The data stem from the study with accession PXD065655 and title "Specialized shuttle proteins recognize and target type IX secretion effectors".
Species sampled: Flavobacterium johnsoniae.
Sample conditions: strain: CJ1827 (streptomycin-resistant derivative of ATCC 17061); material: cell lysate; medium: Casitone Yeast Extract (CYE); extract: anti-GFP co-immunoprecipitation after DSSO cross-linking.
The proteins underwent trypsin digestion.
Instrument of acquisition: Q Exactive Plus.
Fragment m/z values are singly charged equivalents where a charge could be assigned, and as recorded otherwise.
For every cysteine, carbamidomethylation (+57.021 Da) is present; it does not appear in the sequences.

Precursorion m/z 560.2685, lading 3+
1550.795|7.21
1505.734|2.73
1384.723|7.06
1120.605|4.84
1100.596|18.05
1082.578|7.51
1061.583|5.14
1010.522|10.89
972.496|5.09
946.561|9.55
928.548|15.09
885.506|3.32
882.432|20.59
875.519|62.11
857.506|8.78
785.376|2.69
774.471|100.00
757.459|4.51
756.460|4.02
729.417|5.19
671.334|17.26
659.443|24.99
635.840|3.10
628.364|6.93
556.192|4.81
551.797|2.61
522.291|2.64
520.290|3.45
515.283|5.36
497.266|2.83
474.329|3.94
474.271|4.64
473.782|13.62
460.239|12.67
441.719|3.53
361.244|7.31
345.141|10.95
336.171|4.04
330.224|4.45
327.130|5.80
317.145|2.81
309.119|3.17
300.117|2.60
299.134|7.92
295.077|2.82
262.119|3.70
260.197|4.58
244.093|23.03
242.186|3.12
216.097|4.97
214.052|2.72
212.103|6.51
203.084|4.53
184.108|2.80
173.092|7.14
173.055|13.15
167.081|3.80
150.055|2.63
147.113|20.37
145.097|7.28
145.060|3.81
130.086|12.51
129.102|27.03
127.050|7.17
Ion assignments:
y1-H2O: 129.102
y1-NH3: 130.086
y1: 147.113
y3-H2O 2+: 173.092
b2: 295.077
NPS internal: 299.134
y6 2+: 336.171
y8 2+: 441.719
y4: 460.239
b4: 556.192
y11 2+: 635.840
y6: 671.334
y7: 785.376
y8: 882.432
y9: 1010.522
y12: 1384.723
Top candidate: M(+15.99)M(+15.99)NFIKPNPNPSEK
Reliability: near certain, 99%
PTMs: oxidation on M1 and oxidation on M2
Molecular formula: C72H115N19O23S2
Calculated mass: 1677.7855 Da
Error: -1.1 ppm
Share of listed intensity explained: 26%
Protein match: Peptidase family M1, membrane alanine aminopeptidase (Fjoh_1191, A5FKP8)
Measured neutral mass: 1677.784 Da